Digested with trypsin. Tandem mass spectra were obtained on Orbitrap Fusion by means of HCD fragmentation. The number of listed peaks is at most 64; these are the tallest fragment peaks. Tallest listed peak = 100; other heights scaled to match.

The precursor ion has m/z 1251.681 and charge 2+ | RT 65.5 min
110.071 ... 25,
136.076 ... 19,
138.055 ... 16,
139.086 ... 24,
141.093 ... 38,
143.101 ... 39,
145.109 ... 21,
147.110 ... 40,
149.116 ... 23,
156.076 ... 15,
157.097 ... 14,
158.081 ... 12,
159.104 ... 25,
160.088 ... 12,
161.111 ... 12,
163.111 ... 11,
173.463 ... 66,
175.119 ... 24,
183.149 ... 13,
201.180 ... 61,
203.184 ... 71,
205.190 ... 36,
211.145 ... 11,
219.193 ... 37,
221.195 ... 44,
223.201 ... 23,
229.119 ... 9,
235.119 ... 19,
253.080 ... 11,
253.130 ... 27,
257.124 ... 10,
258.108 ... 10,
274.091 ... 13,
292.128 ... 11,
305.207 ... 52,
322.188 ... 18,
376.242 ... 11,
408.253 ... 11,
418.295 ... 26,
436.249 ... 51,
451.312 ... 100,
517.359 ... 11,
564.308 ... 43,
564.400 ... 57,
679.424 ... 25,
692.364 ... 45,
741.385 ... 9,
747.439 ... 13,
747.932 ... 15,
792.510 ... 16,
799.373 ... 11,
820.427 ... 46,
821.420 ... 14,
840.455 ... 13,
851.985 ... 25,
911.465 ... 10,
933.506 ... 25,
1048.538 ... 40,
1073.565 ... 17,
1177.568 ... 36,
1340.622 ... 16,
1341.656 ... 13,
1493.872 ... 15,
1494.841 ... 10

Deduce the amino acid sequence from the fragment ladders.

The 2+ precursor at m/z 1251.681 corresponds to a neutral mass of 2501.347 Da.

y ions, from the C-terminus, starting at water plus a proton (19.018):
y1 451.312: +432.294 = K(+304.21)
y2 564.400: +113.088 = L/I
y3 679.424: +115.024 = D
y4 792.510: +113.086 = L/I
Final y -> MH+: 1709.84 = a stretch of undetermined residues

Beginning at a proton (1.007), read the b ions from the N-terminus:
b1 436.249: +435.242 = M with the terminal +304.21
b2 564.308: +128.059 = Q
b3 692.364: +128.056 = Q
b4 820.427: +128.063 = Q
b5 933.506: +113.079 = L/I
b6 1048.538: +115.032 = D
b7 1177.568: +129.030 = E
b8 1340.622: +163.054 = Y

Between the cleavages of b 1340.622 and y 792.510, by the precursor mass: 370.23 = a stretch of undetermined residues

That gives [+304.2054]-MQQQLDEY(370.23 Da)LDLK[+304.2054]; these steps do not settle the rest. Leu and Ile weigh the same, so both are written L.

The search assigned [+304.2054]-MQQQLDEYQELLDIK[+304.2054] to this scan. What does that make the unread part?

QEL weighs 370.185, for the gap of 370.23.
Calculated mass 2501.330 Da; observed 2501.347 Da.

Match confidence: good
Peak annotations: y1 451.31, y2 564.40, b1 436.25, b4 820.43, b3 692.36, b2 564.31, b6 1048.54, b7 1177.57, y3 679.42, b5 933.51, immonium Y 136.08, y4 792.51, b8 1340.62, a1 408.25